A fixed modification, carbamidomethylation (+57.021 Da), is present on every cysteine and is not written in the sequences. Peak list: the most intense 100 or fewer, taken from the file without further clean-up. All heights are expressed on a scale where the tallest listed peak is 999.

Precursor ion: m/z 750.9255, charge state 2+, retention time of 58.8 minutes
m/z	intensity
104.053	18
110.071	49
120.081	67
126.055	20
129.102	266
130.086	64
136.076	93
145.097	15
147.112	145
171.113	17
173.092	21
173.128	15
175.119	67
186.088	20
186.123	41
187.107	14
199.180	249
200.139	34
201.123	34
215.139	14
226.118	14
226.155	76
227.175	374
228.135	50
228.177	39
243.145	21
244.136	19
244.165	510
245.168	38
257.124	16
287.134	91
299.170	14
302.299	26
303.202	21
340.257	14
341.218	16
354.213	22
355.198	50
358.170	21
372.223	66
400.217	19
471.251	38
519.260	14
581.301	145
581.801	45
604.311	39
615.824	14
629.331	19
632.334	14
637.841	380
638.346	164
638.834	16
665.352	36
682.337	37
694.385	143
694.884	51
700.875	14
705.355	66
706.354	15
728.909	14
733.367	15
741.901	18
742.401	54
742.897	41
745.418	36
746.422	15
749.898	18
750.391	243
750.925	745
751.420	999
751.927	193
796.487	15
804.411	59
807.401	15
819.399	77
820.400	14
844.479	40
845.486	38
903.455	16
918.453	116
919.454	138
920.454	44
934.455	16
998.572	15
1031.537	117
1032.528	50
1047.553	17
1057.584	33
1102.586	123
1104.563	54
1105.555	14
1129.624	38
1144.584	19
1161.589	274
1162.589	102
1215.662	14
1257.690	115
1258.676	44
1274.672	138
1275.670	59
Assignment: ILIGGKDVTTMQPK (0.99)
Elemental formula: C66H117N17O20S
Calculated mass: 1499.8382 Da
Mass error: -1.1 ppm
Share of listed intensity explained: 75%
Backbone bonds with an ion: 11 of 13
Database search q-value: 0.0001
Measured neutral mass: 1499.836 Da
Interpreted peaks: prec++ 13C 751.420; prec++ 750.925; y2 244.165; y12++ 637.841; b2 227.175; y11 1161.589; y1-H2O 129.102; a2 199.180; prec++ 13C2 751.927; y12++ 13C 638.346; y1 147.112; y11++ 581.301; y13++ 694.385; y12 1274.672; y8 919.454; b12 1257.690; y11 13C 1162.589; y2-H2O 226.155; y3 372.223; y6 705.355; y1-NH3 130.086; y12 13C 1275.670; y10 1104.563; y13++ 13C 694.884; internal IGG 228.135; y3-NH3 355.198; y11++ 13C 581.801; y8 13C 920.454; internal GK 186.123; y5 604.311; b2 13C 228.177; y2 13C 245.168; b11 1129.624; internal VT 201.123; y3-H2O 354.213; internal GGK 243.145; internal GGKD 358.170; y12-NH3++ 629.331; internal GKDV 400.217; imm M 104.053; y9 1047.553; internal IG 171.113; internal LIGG 341.218; y6 13C 706.354; b8 796.487; internal VT-CO 173.128; internal QP 226.118; b3 340.257

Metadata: Enzyme: trypsin.